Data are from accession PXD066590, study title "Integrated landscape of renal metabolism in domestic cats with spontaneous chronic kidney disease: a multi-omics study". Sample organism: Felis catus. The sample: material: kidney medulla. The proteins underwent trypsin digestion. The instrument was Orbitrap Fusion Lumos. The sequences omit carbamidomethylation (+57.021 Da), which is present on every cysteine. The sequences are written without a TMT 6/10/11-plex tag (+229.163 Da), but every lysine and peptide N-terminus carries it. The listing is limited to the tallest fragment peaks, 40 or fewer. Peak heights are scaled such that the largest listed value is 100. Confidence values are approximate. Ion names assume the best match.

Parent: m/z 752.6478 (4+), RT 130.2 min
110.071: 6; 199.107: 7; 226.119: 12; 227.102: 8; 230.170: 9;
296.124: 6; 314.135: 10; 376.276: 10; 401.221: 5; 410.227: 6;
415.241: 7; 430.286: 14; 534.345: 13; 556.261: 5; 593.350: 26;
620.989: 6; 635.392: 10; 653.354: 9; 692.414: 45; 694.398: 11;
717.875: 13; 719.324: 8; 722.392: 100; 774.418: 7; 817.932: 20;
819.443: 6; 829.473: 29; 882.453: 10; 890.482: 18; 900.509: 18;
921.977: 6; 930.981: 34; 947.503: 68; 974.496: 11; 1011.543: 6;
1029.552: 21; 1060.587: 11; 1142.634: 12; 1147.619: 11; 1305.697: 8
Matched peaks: 376.276 = y1, 534.345 = y3, 635.392 = y4, 692.414 = y5, 829.473 = y6, 415.241 = y6²⁺, 900.509 = y7, 1029.552 = y8, 1142.634 = y9, 1305.697 = y10, 653.354 = y10²⁺, 717.875 = y11²⁺, 774.418 = y12²⁺, 817.932 = y13²⁺, 882.453 = y14²⁺, 930.981 = y15²⁺, 620.989 = y15³⁺, 974.496 = y16²⁺, 430.286 = b2, 593.350 = b3, 722.392 = b4, 819.443 = b5, 890.482 = b6, 947.503 = b7, 1060.587 = b8, 1147.619 = b9, 1011.543 = y8-H2O, 921.977 = y15-H2O²⁺, 694.398 = a4, 199.107 = EP-CO internal, 226.119 = PAG internal, 227.102 = EP internal, 296.124 = SPE-H2O internal, 314.135 = SPE internal, 556.261 = PESLE internal, 719.324 = PESLEY internal, 110.071 = Imm-H, 230.170 = tag ion
Suggested sequence: SLYEPAGLSPESLEYIEAHGTGTK [99%]
Elemental formula: C129[13C]8H213N29[15N]2O44
Calculated mass: 3006.5592 Da
Precursor mass error: +1.0 ppm
Bond coverage: 21 of 23
Protein's organism: Felis catus